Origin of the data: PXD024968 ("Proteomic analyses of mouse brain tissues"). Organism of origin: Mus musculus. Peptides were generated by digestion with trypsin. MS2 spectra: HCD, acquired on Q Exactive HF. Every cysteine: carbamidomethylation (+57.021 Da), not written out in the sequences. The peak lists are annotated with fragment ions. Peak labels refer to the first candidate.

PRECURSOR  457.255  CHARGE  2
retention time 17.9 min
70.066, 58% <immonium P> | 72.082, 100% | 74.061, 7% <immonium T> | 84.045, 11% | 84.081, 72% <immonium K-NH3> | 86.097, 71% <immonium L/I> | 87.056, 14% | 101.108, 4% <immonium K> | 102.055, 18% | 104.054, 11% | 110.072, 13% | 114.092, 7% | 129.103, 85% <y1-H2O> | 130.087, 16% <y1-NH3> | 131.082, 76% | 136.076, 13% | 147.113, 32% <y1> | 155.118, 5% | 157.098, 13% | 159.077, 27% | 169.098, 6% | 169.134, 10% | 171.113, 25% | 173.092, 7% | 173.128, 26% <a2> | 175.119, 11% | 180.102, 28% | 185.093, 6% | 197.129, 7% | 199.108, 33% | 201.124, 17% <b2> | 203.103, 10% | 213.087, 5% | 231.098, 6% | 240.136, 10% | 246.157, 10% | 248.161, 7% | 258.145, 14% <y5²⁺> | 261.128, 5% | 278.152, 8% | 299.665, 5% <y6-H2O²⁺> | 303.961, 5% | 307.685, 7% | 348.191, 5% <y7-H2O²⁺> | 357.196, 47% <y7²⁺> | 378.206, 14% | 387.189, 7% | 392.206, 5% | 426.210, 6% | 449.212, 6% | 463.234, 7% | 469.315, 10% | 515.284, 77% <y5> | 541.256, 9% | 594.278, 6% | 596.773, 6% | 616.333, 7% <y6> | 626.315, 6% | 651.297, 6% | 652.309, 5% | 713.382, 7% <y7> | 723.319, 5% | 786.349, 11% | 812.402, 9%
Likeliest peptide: LSPTPPSSK 98%
PTMs: none | Protein match: Nascent polypeptide-associated complex subunit alpha, muscle-specific form (Naca, P70670) | Position in protein: 745-753